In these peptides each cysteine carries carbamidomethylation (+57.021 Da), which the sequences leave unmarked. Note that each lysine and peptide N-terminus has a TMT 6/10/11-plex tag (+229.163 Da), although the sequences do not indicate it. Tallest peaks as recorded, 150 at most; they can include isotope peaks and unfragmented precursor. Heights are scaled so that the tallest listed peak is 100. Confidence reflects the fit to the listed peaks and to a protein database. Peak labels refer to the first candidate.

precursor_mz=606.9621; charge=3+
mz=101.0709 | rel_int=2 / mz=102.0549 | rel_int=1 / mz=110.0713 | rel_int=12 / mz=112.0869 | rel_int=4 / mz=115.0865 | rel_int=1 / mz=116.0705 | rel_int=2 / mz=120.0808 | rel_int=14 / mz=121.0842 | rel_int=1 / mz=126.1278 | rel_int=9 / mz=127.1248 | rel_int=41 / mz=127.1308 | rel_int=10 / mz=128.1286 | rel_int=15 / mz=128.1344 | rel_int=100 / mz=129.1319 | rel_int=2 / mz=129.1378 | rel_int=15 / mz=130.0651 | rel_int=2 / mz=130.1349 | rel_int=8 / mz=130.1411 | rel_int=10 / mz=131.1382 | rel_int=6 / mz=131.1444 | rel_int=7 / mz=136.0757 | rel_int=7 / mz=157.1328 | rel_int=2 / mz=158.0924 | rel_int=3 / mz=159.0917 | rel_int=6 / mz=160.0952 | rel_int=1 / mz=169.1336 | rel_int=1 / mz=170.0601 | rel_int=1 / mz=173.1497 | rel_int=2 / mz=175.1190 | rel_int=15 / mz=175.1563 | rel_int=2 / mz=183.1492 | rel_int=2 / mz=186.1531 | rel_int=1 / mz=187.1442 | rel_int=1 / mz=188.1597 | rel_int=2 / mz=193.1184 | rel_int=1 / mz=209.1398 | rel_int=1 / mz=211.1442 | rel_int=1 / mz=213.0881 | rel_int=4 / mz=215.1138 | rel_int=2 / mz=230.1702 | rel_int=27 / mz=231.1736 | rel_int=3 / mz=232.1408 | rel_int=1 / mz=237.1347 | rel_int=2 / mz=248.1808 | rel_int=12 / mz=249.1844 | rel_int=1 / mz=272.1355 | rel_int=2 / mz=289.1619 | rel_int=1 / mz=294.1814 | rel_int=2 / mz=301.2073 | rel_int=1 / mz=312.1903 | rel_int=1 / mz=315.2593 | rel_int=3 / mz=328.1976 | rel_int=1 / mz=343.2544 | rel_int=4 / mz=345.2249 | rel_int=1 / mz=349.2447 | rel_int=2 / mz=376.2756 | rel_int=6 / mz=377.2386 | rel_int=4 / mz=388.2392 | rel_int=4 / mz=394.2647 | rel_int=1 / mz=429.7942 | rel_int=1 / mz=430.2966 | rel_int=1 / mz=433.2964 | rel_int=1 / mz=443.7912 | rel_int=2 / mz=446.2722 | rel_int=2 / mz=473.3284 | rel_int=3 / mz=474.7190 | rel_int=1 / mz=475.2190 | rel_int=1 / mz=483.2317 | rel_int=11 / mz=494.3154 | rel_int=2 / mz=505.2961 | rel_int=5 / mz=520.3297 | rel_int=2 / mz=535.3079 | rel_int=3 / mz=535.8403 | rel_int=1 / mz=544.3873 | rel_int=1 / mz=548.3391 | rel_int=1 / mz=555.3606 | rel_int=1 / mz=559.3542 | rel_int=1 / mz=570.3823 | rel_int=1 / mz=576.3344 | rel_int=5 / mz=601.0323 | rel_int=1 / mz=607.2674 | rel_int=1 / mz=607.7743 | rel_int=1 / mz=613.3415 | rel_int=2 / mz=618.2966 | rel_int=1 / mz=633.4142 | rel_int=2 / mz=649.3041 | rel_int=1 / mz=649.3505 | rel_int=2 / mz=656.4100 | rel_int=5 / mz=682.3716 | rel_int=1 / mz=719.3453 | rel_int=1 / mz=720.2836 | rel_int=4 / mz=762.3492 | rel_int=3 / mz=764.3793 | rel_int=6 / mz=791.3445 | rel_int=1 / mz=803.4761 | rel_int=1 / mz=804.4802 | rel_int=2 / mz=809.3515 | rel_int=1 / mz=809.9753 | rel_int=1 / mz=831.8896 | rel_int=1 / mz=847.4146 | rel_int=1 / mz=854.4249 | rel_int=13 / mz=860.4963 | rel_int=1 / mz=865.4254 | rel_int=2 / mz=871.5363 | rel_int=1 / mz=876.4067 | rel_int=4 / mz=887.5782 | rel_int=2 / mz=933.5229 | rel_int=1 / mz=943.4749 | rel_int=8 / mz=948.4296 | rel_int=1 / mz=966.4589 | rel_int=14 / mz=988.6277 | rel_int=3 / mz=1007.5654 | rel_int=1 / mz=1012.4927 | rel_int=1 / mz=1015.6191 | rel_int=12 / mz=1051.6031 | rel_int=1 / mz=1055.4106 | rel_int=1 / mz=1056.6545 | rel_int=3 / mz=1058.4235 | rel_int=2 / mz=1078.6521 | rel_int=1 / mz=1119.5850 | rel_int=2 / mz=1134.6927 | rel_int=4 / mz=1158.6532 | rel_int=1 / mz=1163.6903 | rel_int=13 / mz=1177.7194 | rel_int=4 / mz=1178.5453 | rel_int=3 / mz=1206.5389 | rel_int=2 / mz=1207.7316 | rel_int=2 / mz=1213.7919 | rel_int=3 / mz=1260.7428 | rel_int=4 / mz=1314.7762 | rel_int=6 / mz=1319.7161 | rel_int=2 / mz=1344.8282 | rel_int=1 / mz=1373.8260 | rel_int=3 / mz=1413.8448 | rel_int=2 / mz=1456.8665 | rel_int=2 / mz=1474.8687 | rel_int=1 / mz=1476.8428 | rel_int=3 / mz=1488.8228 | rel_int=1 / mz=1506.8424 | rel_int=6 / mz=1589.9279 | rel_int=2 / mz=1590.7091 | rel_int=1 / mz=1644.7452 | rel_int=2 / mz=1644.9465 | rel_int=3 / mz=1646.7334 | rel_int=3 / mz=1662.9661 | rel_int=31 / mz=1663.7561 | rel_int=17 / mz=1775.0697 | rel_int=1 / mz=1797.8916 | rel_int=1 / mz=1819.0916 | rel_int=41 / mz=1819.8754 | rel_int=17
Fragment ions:
y1	175.1190
y2	289.1619
y5	613.3415
y8	943.4749
b1	377.2386
b2	505.2961
b3	576.3344
b5	876.4067
b8	1206.5389
y1-NH3	158.0924
y2-NH3	272.1355
a1	349.2447
a3	548.3391
a8	1178.5453
immonium Q	101.0709
immonium R-NH3	112.0869
immonium F	120.0808
immonium Y	136.0757
immonium W	159.0917
intact tag	230.1702
tag reporter	126.1278
tag reporter	127.1248
tag reporter	127.1308
tag reporter	128.1286
tag reporter	128.1344
tag reporter	129.1319
tag reporter	129.1378
tag reporter	130.1349
tag reporter	130.1411
tag reporter	131.1382
tag reporter	131.1444
immonium F 13C	121.0842
immonium W 13C	160.0952
intact tag 13C	231.1736
Candidate sequences: {"FQAYDWGSPVQNR with a sodium ion in place of a proton (+21.982 Da); the site is not settled": "45%"}

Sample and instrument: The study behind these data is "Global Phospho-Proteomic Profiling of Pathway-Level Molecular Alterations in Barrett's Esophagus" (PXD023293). Organism of origin: Homo sapiens. Conditions of this sample: material: esophageal biopsy; multiplexed: Barrett's esophagus, paired adjacent normal and non-Barrett's control biopsies. Proteolysis was carried out with trypsin. What were the spectra measured on? Q Exactive HF-X. Where isotope peaks gave a fragment's charge, it was converted to its singly charged m/z.